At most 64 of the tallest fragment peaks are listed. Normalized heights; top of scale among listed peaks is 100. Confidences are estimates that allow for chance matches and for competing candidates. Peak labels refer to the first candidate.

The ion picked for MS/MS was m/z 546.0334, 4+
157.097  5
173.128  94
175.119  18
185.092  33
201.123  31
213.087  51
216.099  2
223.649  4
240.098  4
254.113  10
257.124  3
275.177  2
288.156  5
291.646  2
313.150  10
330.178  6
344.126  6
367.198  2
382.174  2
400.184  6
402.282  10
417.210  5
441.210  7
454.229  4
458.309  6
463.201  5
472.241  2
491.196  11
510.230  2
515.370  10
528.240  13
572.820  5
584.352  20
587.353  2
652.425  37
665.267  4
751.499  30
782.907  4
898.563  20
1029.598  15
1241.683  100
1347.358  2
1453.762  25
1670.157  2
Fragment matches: 157.097 [SP-28 internal], 173.128 [a2], 175.119 [y1], 185.092 [SP internal], 201.123 [b2], 213.087 [PD internal], 216.099 [SQ internal], 257.124 [QQ internal], 288.156 [b3], 313.150 [PSQ internal], 344.126 [PDM internal], 367.198 [b4-18], 400.184 [SPSQ internal], 402.282 [y3], 441.210 [PSQQ internal], 454.229 [b5-18], 472.241 [b5], 491.196 [PDMF internal], 515.370 [y4], 572.820 [y9(2+)], 652.425 [y5], 751.499 [y6], 782.907 [y13-17(2+)], 898.563 [y7], 1029.598 [y8], 1241.683 [y10], 1453.762 [y12]
Sequences that fit:
  SLSPSQQPDPDMFVHIVKR (0.99)
Mods: none
Formula: C96H153N27O29S
Calculated monoisotopic mass: 2180.1048 Da
Error: -0.2 ppm
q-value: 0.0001
Protein's organism: Nitrososphaera viennensis
Neutral mass: 2180.104 Da
Residues the ladder does not order: S1-L2, P4-S5, P8-D9, V17-K18

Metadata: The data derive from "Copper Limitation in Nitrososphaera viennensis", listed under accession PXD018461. The sample comes from Nitrososphaera viennensis EN76. Experimental condition: strain: EN76; material: cells; treatment: copper limitation (TETA chelator); time: 13 days; extract: TRIzol protein extract. Digestion was done with trypsin. Instrument: Q Exactive Plus. These are deconvoluted peaks, so an ion of higher charge, the precursor included, can appear at its 1+ m/z.